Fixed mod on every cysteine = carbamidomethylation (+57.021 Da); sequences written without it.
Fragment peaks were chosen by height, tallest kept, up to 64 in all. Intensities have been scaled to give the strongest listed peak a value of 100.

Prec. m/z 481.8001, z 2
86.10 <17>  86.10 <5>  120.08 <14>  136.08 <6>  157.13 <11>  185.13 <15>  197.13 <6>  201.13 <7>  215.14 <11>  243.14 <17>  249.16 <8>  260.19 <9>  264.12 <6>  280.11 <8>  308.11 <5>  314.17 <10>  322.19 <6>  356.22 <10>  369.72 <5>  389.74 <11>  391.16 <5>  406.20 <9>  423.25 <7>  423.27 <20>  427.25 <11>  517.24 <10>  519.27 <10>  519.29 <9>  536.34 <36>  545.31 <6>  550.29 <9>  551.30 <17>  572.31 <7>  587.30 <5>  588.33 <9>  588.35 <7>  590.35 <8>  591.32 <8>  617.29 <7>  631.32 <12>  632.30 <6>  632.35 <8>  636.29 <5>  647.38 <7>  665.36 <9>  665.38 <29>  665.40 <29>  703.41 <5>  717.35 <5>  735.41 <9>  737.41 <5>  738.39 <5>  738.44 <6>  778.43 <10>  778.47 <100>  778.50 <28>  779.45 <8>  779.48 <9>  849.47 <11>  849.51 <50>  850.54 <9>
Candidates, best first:
1. IAIEIYLK [0.99]
PTMs: none
Formula: C47H79N9O12
Calculated monoisotopic mass: 961.5848 Da
Error: +0.9 ppm
Backbone bonds with an ion: 6 of 7
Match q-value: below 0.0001
From protein: N-alpha-acetyltransferase 15, NatA auxiliary subunit (NAA15, Q9BXJ9)
Protein positions: 560-567
Neutral mass: 961.586 Da
Order not fixed by the main ion series: L7-K8
Matched peaks: 260.19 y(2)+ | 423.27 y(3)+ | 536.34 y(4)+ | 665.38 y(5)+ | 778.47 y(6)+ | 389.74 y(6)++ | 849.51 y(7)+ | 185.13 b(2)+ | 427.25 b(4)+ | 703.41 b(6)+ | 647.38 y(5)-H2O+ | 157.13 a(2)+ | 243.14 IE internal | 314.17 AIE internal | 356.22 IEI internal | 406.20 EIY internal | 86.10 Imm-L/I

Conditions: The sample originates from Homo sapiens. Tryptic peptides from 4 µg cell lysate, injected onto 2 m monolithic silica C18 capillary column (100 µm i.d.), 8 h gradient at 500 nL/min, TripleTOF 5600. The sample: material: induced pluripotent stem cells; strain: 32R1-P32. Proteins were digested with trypsin. The mass spectrometer used for acquisition was TripleTOF 5600.